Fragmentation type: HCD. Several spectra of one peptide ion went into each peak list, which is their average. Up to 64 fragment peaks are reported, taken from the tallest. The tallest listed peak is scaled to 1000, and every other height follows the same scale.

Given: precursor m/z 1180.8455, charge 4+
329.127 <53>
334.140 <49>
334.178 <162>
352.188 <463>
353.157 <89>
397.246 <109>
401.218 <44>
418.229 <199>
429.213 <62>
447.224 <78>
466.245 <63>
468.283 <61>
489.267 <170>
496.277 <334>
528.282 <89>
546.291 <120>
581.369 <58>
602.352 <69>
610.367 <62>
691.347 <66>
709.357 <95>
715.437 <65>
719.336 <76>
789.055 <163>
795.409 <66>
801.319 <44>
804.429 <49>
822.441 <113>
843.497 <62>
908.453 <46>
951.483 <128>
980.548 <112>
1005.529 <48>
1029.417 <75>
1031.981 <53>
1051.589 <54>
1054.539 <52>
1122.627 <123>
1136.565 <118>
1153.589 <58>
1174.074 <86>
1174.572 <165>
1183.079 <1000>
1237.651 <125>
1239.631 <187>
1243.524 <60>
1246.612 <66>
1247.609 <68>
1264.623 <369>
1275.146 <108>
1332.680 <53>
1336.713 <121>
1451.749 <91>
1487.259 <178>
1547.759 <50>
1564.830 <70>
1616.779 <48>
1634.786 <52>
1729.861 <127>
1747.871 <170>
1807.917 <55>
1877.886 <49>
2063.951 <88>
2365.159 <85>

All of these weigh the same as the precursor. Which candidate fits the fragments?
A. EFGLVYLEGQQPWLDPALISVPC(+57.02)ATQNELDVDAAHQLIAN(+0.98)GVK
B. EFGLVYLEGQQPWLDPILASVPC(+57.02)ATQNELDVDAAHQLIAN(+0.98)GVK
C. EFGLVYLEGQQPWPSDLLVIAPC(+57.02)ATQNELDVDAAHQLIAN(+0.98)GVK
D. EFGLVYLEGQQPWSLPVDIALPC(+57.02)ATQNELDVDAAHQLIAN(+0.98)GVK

EFGLVYLEGQQPWSLPVDIALPC(+57.02)ATQNELDVDAAHQLIAN(+0.98)GVK, listed as D. b and y ions that find a matching peak: 27 for A, 26 for B, 27 for C and 31 for D.

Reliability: firm
Ions assigned:
329.127  internal-PC(+57.02)A
334.140  b3
397.246  internal-SLPV
418.229  y4
429.213  b4-H2O
447.224  b4
489.267  y5
496.277  internal-PVDIA
528.282  b5-H2O
546.291  b5
602.352  y6
691.347  b6-H2O
709.357  b6
715.437  y7
789.055  y22+++
804.429  b7-H2O
822.441  b7
843.497  y8
951.483  b8
980.548  y9
1051.589  y10
1054.539  y20++
1122.627  y11
1136.565  b10
1174.074  y22-H2O++
1174.572  y22-NH3++
1183.079  y22++
1237.651  y12
1239.631  y23++
1246.612  b11-H2O
1247.609  b11-H2O isotope
1264.623  b11
1275.146  y24++
1336.713  y13
1451.749  y14
1487.259  y28++
1547.759  b13
1564.830  y15
1616.779  b14-H2O
1634.786  b14
1729.861  b15-H2O
1747.871  b15
1807.917  y17
2365.159  y22